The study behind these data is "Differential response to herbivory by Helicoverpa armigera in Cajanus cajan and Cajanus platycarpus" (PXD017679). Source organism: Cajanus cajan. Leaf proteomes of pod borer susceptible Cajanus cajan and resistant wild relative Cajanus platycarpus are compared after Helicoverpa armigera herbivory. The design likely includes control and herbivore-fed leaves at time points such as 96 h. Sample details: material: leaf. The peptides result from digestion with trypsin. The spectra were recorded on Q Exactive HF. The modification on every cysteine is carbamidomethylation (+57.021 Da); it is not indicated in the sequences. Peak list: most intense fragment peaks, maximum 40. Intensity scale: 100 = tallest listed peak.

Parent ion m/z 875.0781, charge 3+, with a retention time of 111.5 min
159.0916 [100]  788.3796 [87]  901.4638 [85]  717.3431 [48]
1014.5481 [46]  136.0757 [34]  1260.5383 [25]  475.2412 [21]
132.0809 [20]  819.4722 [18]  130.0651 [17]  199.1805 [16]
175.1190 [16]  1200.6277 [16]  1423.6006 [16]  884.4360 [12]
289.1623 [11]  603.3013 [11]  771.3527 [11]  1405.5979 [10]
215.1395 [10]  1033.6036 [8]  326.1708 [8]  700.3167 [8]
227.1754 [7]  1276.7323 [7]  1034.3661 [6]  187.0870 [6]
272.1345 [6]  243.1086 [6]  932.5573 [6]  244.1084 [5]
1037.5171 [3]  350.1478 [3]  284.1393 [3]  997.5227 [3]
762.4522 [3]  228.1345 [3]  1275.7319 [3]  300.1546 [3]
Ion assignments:
175.1190  y1
289.1623  y2
475.2412  y3
603.3013  y4
717.3431  y5
788.3796  y6
901.4638  y7
1014.5481  y8
1200.6277  y9
227.1754  b2
1260.5383  b12
1423.6006  b13
272.1345  y2-NH3
700.3167  y5-NH3
771.3527  y6-NH3
884.4360  y7-NH3
997.5227  y8-NH3
1405.5979  b13-H2O
199.1805  a2
243.1086  int NQ
244.1084  int GW
350.1478  int YW
136.0757  imm(Y)
159.0916  imm(W)
First choice: LIGWGTTDDGEDYWLLANQWNR 99%
Elemental formula: C119H167N31O37 | Calculated mass: 2622.2139 Da | Intensity explained: 83% | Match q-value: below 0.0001 | Source protein: Cathepsin B (KK1_010972, A0A151TXA7) | Residues: 288-309 | Protein's organism: Cajanus cajan | Order taken from the database: G3-D12